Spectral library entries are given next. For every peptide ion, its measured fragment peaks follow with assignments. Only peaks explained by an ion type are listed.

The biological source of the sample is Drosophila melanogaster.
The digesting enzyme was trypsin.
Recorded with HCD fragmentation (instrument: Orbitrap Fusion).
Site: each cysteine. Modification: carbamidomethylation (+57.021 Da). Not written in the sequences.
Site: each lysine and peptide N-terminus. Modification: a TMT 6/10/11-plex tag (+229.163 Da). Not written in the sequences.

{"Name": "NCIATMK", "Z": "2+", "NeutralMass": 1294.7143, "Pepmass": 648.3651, "mz": [230.170, 344.213, 376.276, 476.250, 504.243, 507.316, 589.333, 608.364, 617.328, 679.402, 688.363, 789.414, 792.485], "intensity": [100, 19, 32, 33, 38, 24, 28, 28, 29, 37, 38, 18, 16], "label": ["cleaved tag", "b1", "y1", "a2", "b2", "y2", "a3", "y3", "b3", "y4", "b4", "b5", "y5"]}
Probability correct: 0.99